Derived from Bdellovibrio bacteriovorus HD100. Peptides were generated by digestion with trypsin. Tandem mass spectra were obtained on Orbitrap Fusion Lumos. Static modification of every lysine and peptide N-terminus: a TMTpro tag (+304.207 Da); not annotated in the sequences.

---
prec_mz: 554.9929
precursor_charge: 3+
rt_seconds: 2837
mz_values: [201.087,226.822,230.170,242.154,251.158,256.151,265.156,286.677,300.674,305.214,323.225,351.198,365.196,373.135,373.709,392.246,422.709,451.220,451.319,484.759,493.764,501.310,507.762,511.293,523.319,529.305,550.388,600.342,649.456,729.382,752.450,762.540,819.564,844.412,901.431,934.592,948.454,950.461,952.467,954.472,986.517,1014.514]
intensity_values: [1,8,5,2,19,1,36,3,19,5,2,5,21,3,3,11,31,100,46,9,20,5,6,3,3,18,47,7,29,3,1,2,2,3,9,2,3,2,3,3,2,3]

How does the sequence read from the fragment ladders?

The precursor's neutral mass is 1661.957 Da, given m/z 554.9929 and charge 3+.

y ladder, starting at 19.018 for water plus a proton, read from the C-terminus:
y1 451.319: +432.301 = K(+304.21)
y2 550.388: +99.069 = V
y3 649.456: +99.068 = V
y4 762.540: +113.084 = L/I
y5 819.564: +57.024 = G
y6 934.592: +115.028 = D
From the final y ion to the full peptide (MH+): 728.37 = an unresolved gap

b ladder, starting at 1.007 for a proton, read from the N-terminus:
b1 392.246: +391.239 = S with the terminal +304.21
b2 529.305: +137.059 = H
b3 600.342: +71.037 = A
b4 729.382: +129.040 = E
b5 844.412: +115.030 = D
b6 901.431: +57.019 = G
b7 1014.514: +113.083 = L/I
(MH+ - H2O) less the final b ion: 630.44 = an unresolved gap

Match = SHAEDGIVVK, mass (calc.) = 1661.960 Da. The mass differences alone cannot distinguish L from I.

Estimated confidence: secure
Peak identities: AE internal = 201.087, b2-H2O^2 = 256.151, b2^2 = 265.156, b3^2 = 300.674, cleaved tag = 305.214, b4^2 = 365.196, AEDG internal = 373.135, b1 = 392.246, b5^2 = 422.709, b6^2 = 451.220, y1 = 451.319, a2 = 501.310, b7^2 = 507.762, b2-H2O = 511.293, y7-H2O^2 = 523.319, b2 = 529.305, y2 = 550.388, b3 = 600.342, y3 = 649.456, b4 = 729.382, y4 = 762.540, y5 = 819.564, b5 = 844.412, b6 = 901.431, y6 = 934.592, a7 = 986.517, b7 = 1014.514